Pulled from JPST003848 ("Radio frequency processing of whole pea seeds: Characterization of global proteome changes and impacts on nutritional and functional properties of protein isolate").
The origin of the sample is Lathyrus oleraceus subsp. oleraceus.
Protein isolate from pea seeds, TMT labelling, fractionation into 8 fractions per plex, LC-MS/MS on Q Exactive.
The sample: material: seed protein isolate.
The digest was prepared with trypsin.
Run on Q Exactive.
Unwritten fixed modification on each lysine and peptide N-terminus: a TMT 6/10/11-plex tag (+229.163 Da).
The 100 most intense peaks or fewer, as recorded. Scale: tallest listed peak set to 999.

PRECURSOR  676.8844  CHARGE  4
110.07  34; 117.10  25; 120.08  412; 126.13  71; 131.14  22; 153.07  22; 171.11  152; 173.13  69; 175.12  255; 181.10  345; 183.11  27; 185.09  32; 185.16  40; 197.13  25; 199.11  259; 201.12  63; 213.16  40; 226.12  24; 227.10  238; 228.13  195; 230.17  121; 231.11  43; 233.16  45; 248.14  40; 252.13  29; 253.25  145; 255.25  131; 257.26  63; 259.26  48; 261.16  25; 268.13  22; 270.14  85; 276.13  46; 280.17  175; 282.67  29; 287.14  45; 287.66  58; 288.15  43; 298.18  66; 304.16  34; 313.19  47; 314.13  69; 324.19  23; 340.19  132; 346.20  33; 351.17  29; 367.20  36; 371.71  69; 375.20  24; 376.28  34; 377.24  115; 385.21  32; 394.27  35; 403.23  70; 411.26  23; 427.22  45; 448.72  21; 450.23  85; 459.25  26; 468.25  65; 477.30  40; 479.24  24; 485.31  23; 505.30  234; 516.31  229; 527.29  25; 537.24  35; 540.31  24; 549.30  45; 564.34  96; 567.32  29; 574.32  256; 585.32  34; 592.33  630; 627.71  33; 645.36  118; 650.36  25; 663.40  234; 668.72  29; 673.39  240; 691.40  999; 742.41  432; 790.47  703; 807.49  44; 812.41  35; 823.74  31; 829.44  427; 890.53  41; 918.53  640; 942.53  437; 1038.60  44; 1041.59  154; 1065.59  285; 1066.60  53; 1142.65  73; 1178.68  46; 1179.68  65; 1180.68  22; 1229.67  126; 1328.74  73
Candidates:
- FQSVVQFIPTVSTVLSPEIVER 0.99
Error: +1.3 ppm; Backbone bonds with an ion: 20 of 21; Residues the ladder does not order: P9-T10
Peaks accounted for: 120.08 = imm F; 126.13 = tag reporter; 131.14 = tag reporter; 171.11 = internal-PT-CO; 173.13 = internal-TV-CO; 175.12 = y1; 181.10 = internal-PT-H2O; 183.11 = internal-TV-H2O; 185.09 = internal-SP; 185.16 = internal-VL-CO; 199.11 = internal-PT; 201.12 = internal-TV; 213.16 = internal-VL; 227.10 = internal-PE; 228.13 = internal-VQ; 230.17 = cleaved tag; 233.16 = internal-FI-CO; 248.14 = internal-QF-CO; 261.16 = internal-FI; 270.14 = internal-TVS-H2O; 276.13 = internal-QF; 280.17 = internal-PTV-H2O; 287.14 = y2-NH3; 288.15 = internal-TVS; 298.18 = internal-PTV; 304.16 = y2; 314.13 = internal-SPE; 340.19 = internal-PEI; 371.71 = y6++; 375.20 = internal-VQF; 377.24 = b1; 385.21 = internal-PTVS; 403.23 = y3; 411.26 = internal-IPTV; 427.22 = internal-LSPE; 477.30 = a2; 505.30 = b2; 516.31 = y4; 564.34 = a3; 574.32 = b3-H2O; 585.32 = internal-PTVSTV; 592.33 = b3; 645.36 = y5; 663.40 = a4; 673.39 = b4-H2O; 691.40 = b4; 742.41 = y6; 790.47 = b5; 812.41 = y7-NH3; 829.44 = y7; 890.53 = a6; 918.53 = b6; 942.53 = y8; 1041.59 = y9; 1065.59 = b7; 1066.60 = b7 isotope; 1142.65 = y10; 1178.68 = b8; 1179.68 = b8 isotope; 1180.68 = b8 2nd isotope; 1229.67 = y11; 1328.74 = y12